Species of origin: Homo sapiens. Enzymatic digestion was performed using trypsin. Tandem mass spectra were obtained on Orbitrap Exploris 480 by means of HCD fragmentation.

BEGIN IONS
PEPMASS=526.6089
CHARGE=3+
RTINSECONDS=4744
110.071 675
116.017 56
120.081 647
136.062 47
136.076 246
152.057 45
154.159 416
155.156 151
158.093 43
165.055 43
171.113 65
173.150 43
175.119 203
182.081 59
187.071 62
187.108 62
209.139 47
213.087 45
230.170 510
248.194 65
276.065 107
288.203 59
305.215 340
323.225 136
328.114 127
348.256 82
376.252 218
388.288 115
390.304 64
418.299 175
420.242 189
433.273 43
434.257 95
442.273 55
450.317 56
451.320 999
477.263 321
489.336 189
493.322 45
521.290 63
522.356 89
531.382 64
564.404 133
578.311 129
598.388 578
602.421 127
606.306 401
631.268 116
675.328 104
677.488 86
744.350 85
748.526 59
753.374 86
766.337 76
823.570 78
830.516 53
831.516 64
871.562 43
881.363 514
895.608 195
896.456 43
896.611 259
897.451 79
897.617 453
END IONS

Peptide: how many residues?
It contains 8 residues.

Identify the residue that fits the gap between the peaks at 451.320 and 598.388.
The interval measures 147.068 and matches phenylalanine (F), residue mass 147.068.

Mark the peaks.
ion	m/z
y1	451.320
immonium F	120.081
y2	598.388
b5	881.363
b3	606.306
cleaved tag	305.215
b2	477.263
b1	420.242
a3	578.311
b4	766.337

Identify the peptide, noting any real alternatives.
(tmtpro)-DGEC(cam)DVFK(tmtpro)
Chance of being right: 0.99